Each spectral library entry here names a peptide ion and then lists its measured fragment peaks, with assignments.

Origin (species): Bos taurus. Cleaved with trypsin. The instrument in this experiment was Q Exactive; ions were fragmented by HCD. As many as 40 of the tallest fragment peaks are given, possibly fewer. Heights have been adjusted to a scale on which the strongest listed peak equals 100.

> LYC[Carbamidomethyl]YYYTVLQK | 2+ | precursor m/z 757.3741
147.113 15 y1
159.092 49
195.076 17
249.160 43 a2
259.074 13
261.156 26
272.172 47
276.103 11
277.154 14 b2
296.106 13
324.101 12
388.257 14 y3
437.184 17 b3
445.154 29
516.193 14
576.279 20
588.372 11 y5
658.351 18
699.416 26
705.309 10
716.313 14
716.826 10
722.826 9
740.405 100
748.318 33
748.831 38
751.434 21 y6
802.428 15
852.388 23
855.445 10
914.498 28 y7
968.514 10
981.433 21
1052.469 22
1077.561 28 y8
1237.591 26 y9
1238.575 37
1239.555 20
1258.622 9
1273.612 12
How sure: 0.99